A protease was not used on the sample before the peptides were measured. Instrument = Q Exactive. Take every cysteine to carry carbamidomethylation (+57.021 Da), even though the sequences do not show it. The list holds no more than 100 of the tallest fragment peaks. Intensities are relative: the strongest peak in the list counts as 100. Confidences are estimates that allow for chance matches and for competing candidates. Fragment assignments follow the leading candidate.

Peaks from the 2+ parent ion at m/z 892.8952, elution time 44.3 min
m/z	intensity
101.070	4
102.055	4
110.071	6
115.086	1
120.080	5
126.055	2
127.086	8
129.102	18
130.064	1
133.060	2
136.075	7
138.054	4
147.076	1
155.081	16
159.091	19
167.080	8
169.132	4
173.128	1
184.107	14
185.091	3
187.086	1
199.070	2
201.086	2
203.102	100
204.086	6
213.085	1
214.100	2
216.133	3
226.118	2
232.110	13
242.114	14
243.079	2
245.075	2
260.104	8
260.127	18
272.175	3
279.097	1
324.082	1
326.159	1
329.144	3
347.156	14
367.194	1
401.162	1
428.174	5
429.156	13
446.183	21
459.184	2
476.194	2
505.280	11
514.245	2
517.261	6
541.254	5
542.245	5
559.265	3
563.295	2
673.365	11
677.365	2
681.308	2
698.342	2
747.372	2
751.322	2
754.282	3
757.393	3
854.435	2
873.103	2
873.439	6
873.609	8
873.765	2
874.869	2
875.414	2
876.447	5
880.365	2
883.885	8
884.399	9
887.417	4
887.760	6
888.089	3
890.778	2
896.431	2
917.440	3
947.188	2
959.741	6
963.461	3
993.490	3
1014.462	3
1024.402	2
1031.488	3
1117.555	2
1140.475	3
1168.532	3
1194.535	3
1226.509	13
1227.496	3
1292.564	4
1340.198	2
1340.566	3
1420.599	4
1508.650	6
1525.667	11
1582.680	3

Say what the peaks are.
203.10: y2 +PS, 260.13: y3 +G, 347.16: y4 +S, 476.19: y5 +E, 754.28: y7 +YD, 1226.51: y11, 260.10: b2 +QM, 446.18: b3 +W, 559.27: b4 +I, 1031.49: b8, 1194.54: b9 +Y, 1525.67: b12 +DES, 1582.68: b13 +G, 185.09: y2-H2O, 242.11: y3-H2O, 329.14: y4-H2O, 243.08: b2-NH3, 428.17: b3-H2O, 429.16: b3-NH3, 541.25: b4-H2O, 542.25: b4-NH3, 1014.46: b8-NH3, 1292.56: b10-NH3, 1420.60: b11-H2O, 1508.65: b12-NH3, 101.07: a1, 232.11: a2, 883.89: precursor-H2O^2, 127.09: internal GP-CO, 155.08: internal GP, 216.13: internal SK, 245.08: internal DE, 279.10: internal YD, 102.06: immonium E, 136.08: immonium Y, 159.09: immonium W

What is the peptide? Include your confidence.
1. QMWISKQEYDESGPS (prob. 99%)

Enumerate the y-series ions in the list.
y2, y3, y4, y5, y7 and y11.

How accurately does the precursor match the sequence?
Error in ppm: +2.0 (calculated m/z 892.8934).

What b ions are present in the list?
b2, b3, b4, b8, b9, b12 and b13.

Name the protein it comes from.
Actin, cytoplasmic 2 (Actg1, P63260), residues 354 to 368; number of other genes with the same peptide: 1.